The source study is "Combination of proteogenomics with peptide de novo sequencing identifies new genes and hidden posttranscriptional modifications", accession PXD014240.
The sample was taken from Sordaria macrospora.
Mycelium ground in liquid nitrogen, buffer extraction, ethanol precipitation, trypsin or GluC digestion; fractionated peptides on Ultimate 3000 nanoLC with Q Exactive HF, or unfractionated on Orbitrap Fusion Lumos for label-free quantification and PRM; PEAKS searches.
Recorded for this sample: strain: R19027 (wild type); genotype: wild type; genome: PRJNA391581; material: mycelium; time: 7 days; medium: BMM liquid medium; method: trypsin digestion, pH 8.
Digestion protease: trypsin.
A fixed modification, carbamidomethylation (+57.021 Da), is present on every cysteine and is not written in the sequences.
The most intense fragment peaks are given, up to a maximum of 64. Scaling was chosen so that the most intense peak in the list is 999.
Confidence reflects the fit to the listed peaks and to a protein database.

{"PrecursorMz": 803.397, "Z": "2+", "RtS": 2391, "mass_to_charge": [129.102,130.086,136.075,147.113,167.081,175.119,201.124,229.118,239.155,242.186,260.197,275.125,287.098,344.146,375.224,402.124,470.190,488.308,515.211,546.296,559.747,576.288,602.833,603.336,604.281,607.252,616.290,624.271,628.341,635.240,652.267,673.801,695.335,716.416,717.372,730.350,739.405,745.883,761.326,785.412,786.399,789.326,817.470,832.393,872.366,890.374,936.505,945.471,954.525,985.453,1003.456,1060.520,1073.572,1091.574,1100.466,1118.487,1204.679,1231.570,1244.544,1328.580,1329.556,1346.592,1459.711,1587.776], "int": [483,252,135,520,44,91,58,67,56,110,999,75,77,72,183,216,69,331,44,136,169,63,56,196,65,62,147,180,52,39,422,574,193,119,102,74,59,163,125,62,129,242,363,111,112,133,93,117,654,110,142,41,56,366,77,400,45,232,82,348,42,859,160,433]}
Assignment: DGNDLHHTIDLDLK 99%
Calculated mass: 1604.7794 Da; Explained intensity: 83%; Bond coverage: 13 of 13; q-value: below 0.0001; Measured neutral mass: 1604.779 Da; Residues whose order the peaks leave open: none
Fragment matches: {"147.113": "y1", "260.197": "y2", "375.224": "y3", "488.308": "y4", "603.336": "y5", "716.416": "y6", "817.470": "y7", "954.525": "y8", "1091.574": "y9", "546.296": "y9++", "1204.679": "y10", "602.833": "y10++", "717.372": "y12++", "745.883": "y13++", "287.098": "b3", "402.124": "b4", "515.211": "b5", "652.267": "b6", "789.326": "b7", "890.374": "b8", "1003.456": "b9", "1118.487": "b10", "559.747": "b10++", "1231.570": "b11", "616.290": "b11++", "1346.592": "b12", "673.801": "b12++", "730.350": "b13++", "129.102": "y1-H2O", "130.086": "y1-NH3", "242.186": "y2-H2O", "936.505": "y8-H2O", "1073.572": "y9-H2O", "635.240": "b6-NH3", "872.366": "b8-H2O", "985.453": "b9-H2O", "1100.466": "b10-H2O", "1328.580": "b12-H2O", "1329.556": "b12-NH3", "624.271": "a6", "201.124": "int DL-CO", "229.118": "int DL", "275.125": "int HH", "344.146": "int DLD"}